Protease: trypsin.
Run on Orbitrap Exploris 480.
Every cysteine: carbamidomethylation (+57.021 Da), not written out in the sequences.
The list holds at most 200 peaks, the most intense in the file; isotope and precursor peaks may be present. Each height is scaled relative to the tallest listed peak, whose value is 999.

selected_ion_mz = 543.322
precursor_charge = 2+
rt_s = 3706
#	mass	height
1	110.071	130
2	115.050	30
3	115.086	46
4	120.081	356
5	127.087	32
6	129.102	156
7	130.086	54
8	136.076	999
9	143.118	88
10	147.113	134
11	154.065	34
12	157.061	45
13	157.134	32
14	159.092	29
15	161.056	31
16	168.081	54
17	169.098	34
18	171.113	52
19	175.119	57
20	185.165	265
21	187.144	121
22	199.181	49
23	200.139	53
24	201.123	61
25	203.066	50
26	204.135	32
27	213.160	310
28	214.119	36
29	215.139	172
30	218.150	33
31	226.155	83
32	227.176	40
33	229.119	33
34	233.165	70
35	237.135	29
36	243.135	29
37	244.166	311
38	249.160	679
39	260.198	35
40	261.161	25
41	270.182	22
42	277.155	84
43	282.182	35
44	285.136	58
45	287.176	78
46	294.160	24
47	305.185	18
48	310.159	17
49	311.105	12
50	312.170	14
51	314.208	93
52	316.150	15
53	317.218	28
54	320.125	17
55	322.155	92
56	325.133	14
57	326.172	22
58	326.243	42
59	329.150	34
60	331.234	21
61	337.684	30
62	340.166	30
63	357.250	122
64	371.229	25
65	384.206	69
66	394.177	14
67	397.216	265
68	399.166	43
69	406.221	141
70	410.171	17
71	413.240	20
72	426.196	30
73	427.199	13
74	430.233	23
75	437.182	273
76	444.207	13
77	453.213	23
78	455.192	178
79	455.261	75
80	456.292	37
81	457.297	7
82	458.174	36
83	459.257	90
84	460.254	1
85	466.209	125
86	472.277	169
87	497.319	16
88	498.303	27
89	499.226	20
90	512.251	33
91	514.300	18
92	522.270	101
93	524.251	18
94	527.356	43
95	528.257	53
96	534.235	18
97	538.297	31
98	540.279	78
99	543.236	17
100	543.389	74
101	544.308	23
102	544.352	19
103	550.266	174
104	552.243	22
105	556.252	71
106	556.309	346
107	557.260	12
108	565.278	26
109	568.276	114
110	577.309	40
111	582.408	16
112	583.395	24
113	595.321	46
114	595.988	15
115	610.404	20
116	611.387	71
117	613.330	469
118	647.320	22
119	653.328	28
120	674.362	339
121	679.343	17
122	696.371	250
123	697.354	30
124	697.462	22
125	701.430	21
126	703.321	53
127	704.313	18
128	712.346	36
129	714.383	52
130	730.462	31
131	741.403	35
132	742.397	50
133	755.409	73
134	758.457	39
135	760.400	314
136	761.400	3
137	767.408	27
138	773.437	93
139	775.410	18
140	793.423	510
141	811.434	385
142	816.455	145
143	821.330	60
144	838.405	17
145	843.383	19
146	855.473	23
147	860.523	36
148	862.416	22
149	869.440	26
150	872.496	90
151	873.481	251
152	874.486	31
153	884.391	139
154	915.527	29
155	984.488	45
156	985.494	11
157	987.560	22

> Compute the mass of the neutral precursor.
It comes to 1084.629 Da, via (m/z − 1.00728) × 2.

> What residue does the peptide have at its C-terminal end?
The residue is lysine (K).

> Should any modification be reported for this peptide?
No, none to report.

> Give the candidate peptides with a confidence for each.
VLLFGPPGTGK (99%)

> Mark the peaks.
120.081 → imm(F)
129.102 → y1-H2O
130.086 → y1-NH3
147.113 → y1
185.165 → a2
204.135 → y2
213.160 → b2
305.185 → y3
326.243 → b3
459.257 → y5
538.297 → y6-H2O
556.309 → y6
595.321 → y7-H2O
613.330 → y7
760.400 → y8
761.400 → y8 iso1
855.473 → y9-H2O
873.481 → y9
874.486 → y9 iso1